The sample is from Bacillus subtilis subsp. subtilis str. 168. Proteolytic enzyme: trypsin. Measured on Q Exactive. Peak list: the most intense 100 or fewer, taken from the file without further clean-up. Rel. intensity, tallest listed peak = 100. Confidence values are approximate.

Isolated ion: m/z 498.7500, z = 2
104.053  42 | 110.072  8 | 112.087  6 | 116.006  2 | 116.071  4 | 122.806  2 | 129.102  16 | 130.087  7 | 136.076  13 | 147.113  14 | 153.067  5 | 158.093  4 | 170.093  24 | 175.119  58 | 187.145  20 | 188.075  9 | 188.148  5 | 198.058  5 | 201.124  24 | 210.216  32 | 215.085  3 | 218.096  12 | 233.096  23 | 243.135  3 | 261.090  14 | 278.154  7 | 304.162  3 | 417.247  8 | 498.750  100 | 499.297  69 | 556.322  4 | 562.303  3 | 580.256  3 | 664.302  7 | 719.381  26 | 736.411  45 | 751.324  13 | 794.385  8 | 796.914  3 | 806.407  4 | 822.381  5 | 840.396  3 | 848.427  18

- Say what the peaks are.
  m/z 104.053: imm M
m/z 112.087: imm R-NH3
m/z 136.076: imm Y
m/z 158.093: y1-NH3
m/z 175.119: y1
m/z 233.096: a2
m/z 243.135: int(IE)
m/z 261.090: b2
m/z 304.162: y2
m/z 417.247: y3
m/z 498.750: prec++
m/z 556.322: y4-NH3
m/z 562.303: int(EYRI)
m/z 580.256: b4
m/z 719.381: y5-NH3
m/z 736.411: y5
m/z 794.385: a6
m/z 822.381: b6
m/z 848.427: y6-NH3

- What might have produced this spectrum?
  MEYRIER
Confidence in the match: 95%

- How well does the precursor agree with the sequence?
  The calculated m/z comes out at 498.7502, for an error of -0.4 ppm.